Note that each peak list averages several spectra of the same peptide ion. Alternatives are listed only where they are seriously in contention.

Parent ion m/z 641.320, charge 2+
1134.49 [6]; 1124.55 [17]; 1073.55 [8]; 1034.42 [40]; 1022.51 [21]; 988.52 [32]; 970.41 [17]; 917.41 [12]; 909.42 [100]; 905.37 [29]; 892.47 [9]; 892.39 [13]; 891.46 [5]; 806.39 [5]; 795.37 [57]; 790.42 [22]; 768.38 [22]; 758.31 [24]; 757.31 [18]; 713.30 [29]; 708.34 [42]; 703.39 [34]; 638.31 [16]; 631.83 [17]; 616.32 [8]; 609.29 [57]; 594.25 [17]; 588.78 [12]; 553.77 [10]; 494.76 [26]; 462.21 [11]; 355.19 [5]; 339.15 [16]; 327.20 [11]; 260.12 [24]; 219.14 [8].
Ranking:
1) SATINSVFGEEK, very strong
Theoretical neutral mass: 1280.6248 Da | Backbone bonds with an ion: 6 of 11 | Residues the ladder does not order: S1-T3, G9-K12
Ions assigned:
  462.21 y(4)
  609.29 y(5)
  708.34 y(6)
  795.37 y(7)
  909.42 y(8)
  1022.51 y(9)
  260.12 b(3)
  892.39 y(8)-NH3
  553.77 y(10)-NH3^2
  588.78 y(11)-H2O^2
  355.19 b(4)-H2O

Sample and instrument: The sample was taken from Zea mays. Peptide fragmentation: CID.